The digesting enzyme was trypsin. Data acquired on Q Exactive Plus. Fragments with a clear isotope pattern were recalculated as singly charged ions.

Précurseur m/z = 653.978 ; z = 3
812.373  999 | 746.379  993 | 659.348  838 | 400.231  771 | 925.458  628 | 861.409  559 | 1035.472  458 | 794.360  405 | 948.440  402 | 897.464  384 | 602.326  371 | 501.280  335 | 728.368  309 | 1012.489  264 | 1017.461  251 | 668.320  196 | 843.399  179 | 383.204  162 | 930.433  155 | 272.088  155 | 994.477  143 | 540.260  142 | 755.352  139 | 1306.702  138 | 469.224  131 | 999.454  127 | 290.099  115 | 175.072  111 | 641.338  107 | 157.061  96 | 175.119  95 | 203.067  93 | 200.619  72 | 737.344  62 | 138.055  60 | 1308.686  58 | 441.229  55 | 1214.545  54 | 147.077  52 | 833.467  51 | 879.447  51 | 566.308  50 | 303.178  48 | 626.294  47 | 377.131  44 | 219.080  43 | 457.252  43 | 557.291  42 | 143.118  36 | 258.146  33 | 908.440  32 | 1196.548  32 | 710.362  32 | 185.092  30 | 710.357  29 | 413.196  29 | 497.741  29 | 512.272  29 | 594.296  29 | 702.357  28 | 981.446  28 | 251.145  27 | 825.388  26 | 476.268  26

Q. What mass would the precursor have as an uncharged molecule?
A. 1958.912 Da, where the mass equals 3 times (m/z − 1.00728).

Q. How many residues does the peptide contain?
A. Number of residues: 20.

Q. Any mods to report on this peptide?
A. Yes, the peptide carries oxidation on M2.

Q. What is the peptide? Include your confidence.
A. AM(ox)LHAQSGISSDSGTTPGAR (high)

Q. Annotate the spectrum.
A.
b8	812.373
y8	746.379
y7	659.348
y4	400.231
b9	925.458
y9	861.409
y11	1035.472
b8-18	794.360
y10	948.440
a9	897.464
y6	602.326
y5	501.280
y8-18	728.368
b10	1012.489
y11-18	1017.461
b6	668.320
y9-18	843.399
y4-17	383.204
y10-18	930.433
internal SSD-18	272.088
b10-18	994.477
b5	540.260
b7	755.352
b4	469.224
internal SSD	290.099
internal SS	175.072
y7-18	641.338
internal SS-18	157.061
y1	175.119
internal SD	203.067
y4^2+	200.619
b7-18	737.344
a4	441.229
b12	1214.545
internal SS-28	147.077
y3	303.178
internal SSDS	377.131
b2	219.080
internal SGI	258.146
b12-18	1196.548
b10-18^2+	497.741
y5^2+	251.145

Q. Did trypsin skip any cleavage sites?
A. Zero missed sites.